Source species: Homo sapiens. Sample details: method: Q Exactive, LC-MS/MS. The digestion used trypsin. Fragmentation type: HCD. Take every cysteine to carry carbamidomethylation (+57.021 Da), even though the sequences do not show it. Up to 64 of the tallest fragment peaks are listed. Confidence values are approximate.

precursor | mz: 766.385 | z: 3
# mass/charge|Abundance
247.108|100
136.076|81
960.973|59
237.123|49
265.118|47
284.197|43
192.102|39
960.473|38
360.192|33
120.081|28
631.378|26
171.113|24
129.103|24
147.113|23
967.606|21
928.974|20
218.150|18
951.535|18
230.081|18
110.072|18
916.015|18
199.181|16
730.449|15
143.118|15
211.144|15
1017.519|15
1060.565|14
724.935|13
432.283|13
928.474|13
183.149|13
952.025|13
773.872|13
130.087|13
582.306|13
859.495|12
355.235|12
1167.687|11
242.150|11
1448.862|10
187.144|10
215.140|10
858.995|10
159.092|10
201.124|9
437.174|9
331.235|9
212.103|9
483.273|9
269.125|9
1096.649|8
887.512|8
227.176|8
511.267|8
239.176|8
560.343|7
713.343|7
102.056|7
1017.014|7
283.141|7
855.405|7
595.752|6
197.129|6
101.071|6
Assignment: YTLPLYHAMM(ox)GGSEVAQTLAK
Probability correct: 55%
Alternative assignments: YTLPLYHAM(ox)MGGSEVAQTLAK (40%)
The site of the modification is ambiguous.
Source protein: Aminopeptidase B (RNPEP, Q9H4A4)
Measured neutral mass: 2296.133 Da
Matched peaks for the first candidate: 101.071 = imm. Q | 102.056 = imm. E | 110.072 = imm. H | 129.103 = y1-H2O | 130.087 = y1-NH3 | 136.076 = imm. Y | 147.113 = y1 | 183.149 = int(LP-CO) | 187.144 = int(TL-CO) | 197.129 = int(TL-H2O) | 201.124 = y2-NH3 | 211.144 = int(LP) | 215.140 = int(TL) | 218.150 = y2 | 237.123 = a2 | 247.108 = b2-H2O | 265.118 = b2 | 331.235 = y3 | 360.192 = b3-H2O | 432.283 = y4 | 511.267 = int(PLYH) | 560.343 = y5 | 582.306 = int(PLYHA) | 631.378 = y6 | 713.343 = int(PLYHAM) | 730.449 = y7 | 773.872 = y15^2+ | 855.405 = y16^2+ | 859.495 = y8 | 928.474 = y18-CH4SO^2+ | 928.974 = y18-CH4SO^2+ isotope | 960.473 = y18^2+ | 960.973 = y18^2+ isotope | 1017.014 = y19^2+ | 1017.519 = y19^2+ isotope | 1060.565 = y11
Likely co-fragmented peptide: GILIAGGPGNPALAEPLIQNVRK (3+, m/z 766.78): 171.113 = b2 | 284.197 = b3 | 967.606 = y8 | 1096.649 = y9 | 1167.687 = y10 | 1448.862 = y13